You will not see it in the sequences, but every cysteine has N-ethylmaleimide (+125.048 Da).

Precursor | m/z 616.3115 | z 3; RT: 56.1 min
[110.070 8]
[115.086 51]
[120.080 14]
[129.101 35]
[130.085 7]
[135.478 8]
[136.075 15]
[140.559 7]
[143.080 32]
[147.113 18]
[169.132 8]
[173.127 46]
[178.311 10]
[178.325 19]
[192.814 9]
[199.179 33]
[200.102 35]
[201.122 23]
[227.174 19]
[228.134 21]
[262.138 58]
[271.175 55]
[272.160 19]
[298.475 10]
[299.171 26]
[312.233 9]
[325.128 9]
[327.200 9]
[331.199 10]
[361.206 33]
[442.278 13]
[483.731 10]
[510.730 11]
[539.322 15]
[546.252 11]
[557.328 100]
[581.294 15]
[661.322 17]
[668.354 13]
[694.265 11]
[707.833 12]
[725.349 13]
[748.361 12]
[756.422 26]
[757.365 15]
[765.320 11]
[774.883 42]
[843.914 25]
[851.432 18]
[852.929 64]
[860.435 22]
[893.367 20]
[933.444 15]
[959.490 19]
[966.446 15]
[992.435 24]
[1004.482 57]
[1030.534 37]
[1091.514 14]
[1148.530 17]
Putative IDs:
- AAGVVQQVQDAAQPVVDK with an aluminium ion in place of three protons (+23.958 Da) (unlocalised) | probable
Protein: BY PROTMAP: gi|342319280|gb|EGU11229.1| Serine/arginine repetitive matrix protein 2 [Rhodotorula glutinis ATCC 204091] (FGENESH: predicted gene_1.830, A0A0K3C5K5); Residues: 61-78; Organism: Rhodotorula toruloides
Fragment matches: a2+ 115.086, y1-H2O+ 129.101, y1-NH3+ 130.085, b2+ 143.080, y1+ 147.113, b3+ 200.102, int VQ 228.134, y2+ 262.138, a4+ 271.175, b4+ 299.171, int VVQ 327.200, y3+ 361.206, y9++ 483.731, y5-H2O+ 539.322, y5+ 557.328, y12++ 661.322, y6-NH3+ 668.354, y13++ 725.349, y7+ 756.422, y14++ 774.883, y16-H2O++ 843.914, y16++ 852.929, y9+ 966.446, b11+ 1091.514

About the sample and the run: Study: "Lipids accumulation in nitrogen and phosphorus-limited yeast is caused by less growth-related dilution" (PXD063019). Species in the dataset: Yarrowia lipolytica and Rhodotorula toruloides. Recorded for this sample: strain: IFO0880; material: cells; method: label-free data-dependent acquisition, Orbitrap Fusion Lumos. Digestion: trypsin. Precursor fragmentation: HCD.